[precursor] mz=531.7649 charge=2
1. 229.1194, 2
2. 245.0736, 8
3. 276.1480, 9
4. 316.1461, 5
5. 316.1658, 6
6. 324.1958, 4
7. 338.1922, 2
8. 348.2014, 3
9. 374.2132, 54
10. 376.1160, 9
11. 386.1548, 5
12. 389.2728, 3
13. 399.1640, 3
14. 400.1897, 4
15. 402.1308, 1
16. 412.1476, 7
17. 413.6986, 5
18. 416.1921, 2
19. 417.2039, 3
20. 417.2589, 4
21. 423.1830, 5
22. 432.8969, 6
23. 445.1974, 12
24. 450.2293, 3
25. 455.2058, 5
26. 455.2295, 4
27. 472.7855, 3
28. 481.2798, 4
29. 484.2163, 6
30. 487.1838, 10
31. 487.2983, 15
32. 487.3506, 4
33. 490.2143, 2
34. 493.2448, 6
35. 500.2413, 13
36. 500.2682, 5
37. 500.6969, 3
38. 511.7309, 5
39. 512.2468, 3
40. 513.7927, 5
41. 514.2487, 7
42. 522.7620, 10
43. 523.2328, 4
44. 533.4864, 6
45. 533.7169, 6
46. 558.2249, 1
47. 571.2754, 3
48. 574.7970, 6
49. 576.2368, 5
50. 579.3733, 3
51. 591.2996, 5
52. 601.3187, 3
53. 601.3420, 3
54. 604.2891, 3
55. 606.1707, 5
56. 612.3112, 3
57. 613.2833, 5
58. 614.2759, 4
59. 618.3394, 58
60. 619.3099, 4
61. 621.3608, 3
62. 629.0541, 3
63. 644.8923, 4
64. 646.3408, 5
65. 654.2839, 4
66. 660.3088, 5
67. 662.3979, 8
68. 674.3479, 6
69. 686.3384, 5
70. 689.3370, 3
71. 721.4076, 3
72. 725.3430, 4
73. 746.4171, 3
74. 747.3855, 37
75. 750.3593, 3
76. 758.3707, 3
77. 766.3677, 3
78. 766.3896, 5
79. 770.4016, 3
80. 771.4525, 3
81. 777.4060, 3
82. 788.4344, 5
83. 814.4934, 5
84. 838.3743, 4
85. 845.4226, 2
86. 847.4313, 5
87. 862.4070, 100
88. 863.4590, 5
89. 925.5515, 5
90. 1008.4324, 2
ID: SLDEMLAGAR (99%)
Modifications: none | Calculated monoisotopic mass: 1061.5175 Da | Mass error: -2.2 ppm | Explained intensity: 48% | Cleavages seen: 5 of 9 | Source protein: Cysteine--tRNA ligase (cysS, Q57E65) | Location: 177-186 | Organism: Brucella abortus | Residues whose order the peaks leave open: S1-L2, A7-R10
Peak assignments:
229.12  internal LD
316.15  b3
374.21  y4
376.12  internal DEM
445.20  b4
487.30  y5
522.76  p-18^2+
558.22  b5-18
576.24  b5
601.32  y6-17
618.34  y6
747.39  y7
862.41  y8

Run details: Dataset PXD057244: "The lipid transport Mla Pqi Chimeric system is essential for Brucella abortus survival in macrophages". Origin (species): Brucella abortus. The sample: material: cell lysate; extract: Strep-tag affinity pull-down of MpcA (MagStrep XT beads). Peptides were produced with trypsin as the protease. The mass spectrometer was timsTOF Pro.